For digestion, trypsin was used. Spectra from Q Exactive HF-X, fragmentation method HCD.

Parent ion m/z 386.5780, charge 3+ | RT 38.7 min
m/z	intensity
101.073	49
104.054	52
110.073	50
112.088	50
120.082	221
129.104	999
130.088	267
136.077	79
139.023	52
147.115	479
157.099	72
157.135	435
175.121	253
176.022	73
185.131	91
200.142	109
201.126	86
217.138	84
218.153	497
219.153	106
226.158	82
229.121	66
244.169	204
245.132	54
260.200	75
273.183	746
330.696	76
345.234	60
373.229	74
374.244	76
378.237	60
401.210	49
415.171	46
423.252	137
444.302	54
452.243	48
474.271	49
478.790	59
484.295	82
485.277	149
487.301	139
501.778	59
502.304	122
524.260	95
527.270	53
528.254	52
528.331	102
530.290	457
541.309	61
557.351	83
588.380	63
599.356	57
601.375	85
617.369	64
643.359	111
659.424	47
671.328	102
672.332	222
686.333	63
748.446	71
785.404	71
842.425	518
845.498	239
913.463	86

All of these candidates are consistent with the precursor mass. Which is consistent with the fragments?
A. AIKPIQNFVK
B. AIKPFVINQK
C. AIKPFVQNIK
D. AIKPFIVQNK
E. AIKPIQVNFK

Answer: C
b and y ion matches: 6 for A, 9 for B, 11 for C, 8 for D and 6 for E.

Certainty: 99%
Peak labels:
  129.104 y1-H2O
  147.115 y1
  157.135 a2
  130.088 y1-NH3
  845.498 y7
  120.082 F immonium
  485.277 y4-NH3
  487.301 y8++
  423.252 y7++
  502.304 y4
  185.131 b2
  601.375 y5
  557.351 b5
  484.295 y4-H2O
  374.244 y3
  260.200 y2
  373.229 int. KPF
  748.446 y6
  478.790 y8-NH3++
  101.073 Q immonium